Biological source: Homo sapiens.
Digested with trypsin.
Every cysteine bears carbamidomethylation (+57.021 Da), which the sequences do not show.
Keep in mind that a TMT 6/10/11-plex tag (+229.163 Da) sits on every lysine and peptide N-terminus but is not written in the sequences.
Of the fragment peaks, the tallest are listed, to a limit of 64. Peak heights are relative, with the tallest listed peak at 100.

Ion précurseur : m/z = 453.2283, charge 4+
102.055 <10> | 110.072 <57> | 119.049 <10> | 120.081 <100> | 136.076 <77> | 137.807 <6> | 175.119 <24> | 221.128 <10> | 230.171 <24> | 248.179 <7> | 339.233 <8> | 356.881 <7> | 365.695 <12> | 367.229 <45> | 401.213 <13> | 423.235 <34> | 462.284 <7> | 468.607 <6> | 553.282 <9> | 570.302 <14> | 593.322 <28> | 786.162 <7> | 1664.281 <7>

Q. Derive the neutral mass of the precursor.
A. M = (m/z − 1.00728) × 4 = 1808.884 Da.

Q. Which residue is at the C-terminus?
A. Arginine, R.

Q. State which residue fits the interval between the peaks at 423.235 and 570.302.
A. A residue mass of 147.068, that of phenylalanine (F), matches the observed gap of 147.067.

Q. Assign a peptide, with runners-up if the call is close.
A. HPEHAFYEFTFR
Match probability: 99%

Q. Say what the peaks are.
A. 102.055 [imm E], 110.072 [imm H], 120.081 [imm F], 136.076 [imm Y], 175.119 [y1], 230.171 [whole tag], 339.233 [a1], 365.695 [b4++], 367.229 [b1], 401.213 [b5++], 423.235 [y3], 553.282 [y4-NH3], 570.302 [y4], 593.322 [b3]

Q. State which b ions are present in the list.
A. b1, b3, b4 and b5.

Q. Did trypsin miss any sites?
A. No site was missed.

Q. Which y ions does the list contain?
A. y1, y3 and y4.